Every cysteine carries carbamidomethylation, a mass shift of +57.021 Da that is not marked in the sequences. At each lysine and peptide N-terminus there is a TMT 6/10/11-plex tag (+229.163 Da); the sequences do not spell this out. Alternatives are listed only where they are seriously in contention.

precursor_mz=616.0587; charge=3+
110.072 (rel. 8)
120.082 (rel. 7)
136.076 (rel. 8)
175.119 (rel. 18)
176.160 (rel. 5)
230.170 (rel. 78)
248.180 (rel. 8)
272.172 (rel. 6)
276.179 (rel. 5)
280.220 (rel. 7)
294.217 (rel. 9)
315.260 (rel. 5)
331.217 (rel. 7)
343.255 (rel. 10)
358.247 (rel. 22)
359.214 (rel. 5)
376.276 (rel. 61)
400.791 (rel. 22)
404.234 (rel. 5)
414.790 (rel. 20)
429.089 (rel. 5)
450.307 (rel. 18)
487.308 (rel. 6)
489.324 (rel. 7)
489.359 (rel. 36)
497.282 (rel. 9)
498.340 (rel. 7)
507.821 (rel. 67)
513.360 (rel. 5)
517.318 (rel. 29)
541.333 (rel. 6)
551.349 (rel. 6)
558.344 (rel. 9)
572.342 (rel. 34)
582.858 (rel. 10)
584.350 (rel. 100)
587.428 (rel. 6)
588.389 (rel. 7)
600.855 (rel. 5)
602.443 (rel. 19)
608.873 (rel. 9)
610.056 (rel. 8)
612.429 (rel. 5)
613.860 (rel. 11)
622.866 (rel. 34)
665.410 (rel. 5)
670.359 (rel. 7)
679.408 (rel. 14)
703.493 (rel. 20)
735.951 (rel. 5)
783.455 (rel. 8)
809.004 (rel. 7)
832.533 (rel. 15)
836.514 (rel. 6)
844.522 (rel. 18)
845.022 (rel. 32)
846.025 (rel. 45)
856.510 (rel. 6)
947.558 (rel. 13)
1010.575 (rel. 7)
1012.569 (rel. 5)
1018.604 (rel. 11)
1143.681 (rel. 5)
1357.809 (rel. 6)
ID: KQLADETLLK
How sure: 0.99
Modifications: only the fixed ones | Calculated mass: 1845.1544 Da | Bond coverage: 9 of 9 | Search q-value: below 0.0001
Annotation:
110.072 (rel. 8) "?"
120.082 (rel. 7) "?"
136.076 (rel. 8) "?"
175.119 (rel. 18) "?"
176.160 (rel. 5) "?"
230.170 (rel. 78) "tag ion"
248.180 (rel. 8) "?"
272.172 (rel. 6) "?"
276.179 (rel. 5) "?"
280.220 (rel. 7) "?"
294.217 (rel. 9) "b1++"
315.260 (rel. 5) "?"
331.217 (rel. 7) "?"
343.255 (rel. 10) "?"
358.247 (rel. 22) "b2++"
359.214 (rel. 5) "?"
376.276 (rel. 61) "y1"
400.791 (rel. 22) "?"
404.234 (rel. 5) "?"
414.790 (rel. 20) "b3++"
429.089 (rel. 5) "?"
450.307 (rel. 18) "b4++"
487.308 (rel. 6) "?"
489.324 (rel. 7) "?"
489.359 (rel. 36) "y2"
497.282 (rel. 9) "?"
498.340 (rel. 7) "?"
507.821 (rel. 67) "b5++"
513.360 (rel. 5) "?"
517.318 (rel. 29) "?"
541.333 (rel. 6) "?"
551.349 (rel. 6) "?"
558.344 (rel. 9) "?"
572.342 (rel. 34) "b6++"
582.858 (rel. 10) "?"
584.350 (rel. 100) "?"
587.428 (rel. 6) "b1"
588.389 (rel. 7) "?"
600.855 (rel. 5) "?"
602.443 (rel. 19) "y3"
608.873 (rel. 9) "?"
610.056 (rel. 8) "parent-H2O+++"
612.429 (rel. 5) "?"
613.860 (rel. 11) "b7-H2O++"
622.866 (rel. 34) "b7++"
665.410 (rel. 5) "?"
670.359 (rel. 7) "?"
679.408 (rel. 14) "b8++"
703.493 (rel. 20) "y4"
735.951 (rel. 5) "b9++"
783.455 (rel. 8) "?"
809.004 (rel. 7) "?"
832.533 (rel. 15) "y5"
836.514 (rel. 6) "?"
844.522 (rel. 18) "?"
845.022 (rel. 32) "?"
846.025 (rel. 45) "?"
856.510 (rel. 6) "?"
947.558 (rel. 13) "y6"
1010.575 (rel. 7) "?"
1012.569 (rel. 5) "?"
1018.604 (rel. 11) "y7"
1143.681 (rel. 5) "b6"
1357.809 (rel. 6) "b8"

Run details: Taxon: Rattus norvegicus. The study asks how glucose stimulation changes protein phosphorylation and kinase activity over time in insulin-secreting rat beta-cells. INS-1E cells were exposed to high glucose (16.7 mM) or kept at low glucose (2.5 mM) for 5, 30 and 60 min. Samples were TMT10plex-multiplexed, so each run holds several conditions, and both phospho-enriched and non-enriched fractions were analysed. The protein sample was treated with trypsin for digestion. What were the spectra measured on? LTQ Orbitrap Elite.